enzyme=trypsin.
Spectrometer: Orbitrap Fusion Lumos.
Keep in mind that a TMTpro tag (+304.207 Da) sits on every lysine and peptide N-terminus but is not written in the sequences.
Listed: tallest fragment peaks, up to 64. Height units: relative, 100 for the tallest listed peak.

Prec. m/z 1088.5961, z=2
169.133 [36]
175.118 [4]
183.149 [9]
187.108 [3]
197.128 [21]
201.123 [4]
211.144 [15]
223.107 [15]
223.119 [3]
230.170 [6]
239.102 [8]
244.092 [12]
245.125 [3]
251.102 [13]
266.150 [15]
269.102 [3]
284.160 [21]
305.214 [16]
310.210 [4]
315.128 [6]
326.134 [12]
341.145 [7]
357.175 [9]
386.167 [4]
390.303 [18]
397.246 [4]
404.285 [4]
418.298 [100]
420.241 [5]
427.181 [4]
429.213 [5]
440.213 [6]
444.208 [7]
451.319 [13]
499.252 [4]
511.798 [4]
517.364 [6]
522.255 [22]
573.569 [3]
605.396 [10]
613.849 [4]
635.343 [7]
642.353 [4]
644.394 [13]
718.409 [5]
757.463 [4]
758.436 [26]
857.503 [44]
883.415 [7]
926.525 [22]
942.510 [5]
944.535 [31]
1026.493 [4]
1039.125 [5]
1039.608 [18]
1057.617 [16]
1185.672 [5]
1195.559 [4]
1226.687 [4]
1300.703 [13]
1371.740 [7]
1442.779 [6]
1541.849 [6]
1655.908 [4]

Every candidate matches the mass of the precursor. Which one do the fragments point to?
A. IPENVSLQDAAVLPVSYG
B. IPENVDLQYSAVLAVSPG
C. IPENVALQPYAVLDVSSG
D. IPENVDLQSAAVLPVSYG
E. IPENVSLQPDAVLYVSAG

A fits best.

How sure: 0.99
Marked peaks: 169.133 int. PV-CO, 183.149 int. LP-CO, 187.108 int. VS, 197.128 int. PV, 201.123 int. SL, 211.144 int. LP, 223.107 int. SY-CO, 239.102 y2, 244.092 int. EN, 251.102 int. SY, 266.150 int. PVS-H2O, 284.160 int. PVS, 305.214 tag ion, 310.210 int. VLP, 315.128 int. QDA, 326.134 y3, 341.145 int. PEN, 357.175 int. LQD, 386.167 int. QDAA, 390.303 a1, 397.246 int. LPVS, 418.298 b1, 440.213 int. PENV, 444.208 int. SLQD, 522.255 y5, 635.343 y6, 644.394 b3, 758.436 b4, 857.503 b5, 926.525 b6-H2O, 944.535 b6, 1039.608 b7-H2O, 1057.617 b7, 1185.672 b8, 1300.703 b9, 1371.740 b10, 1442.779 b11, 1541.849 b12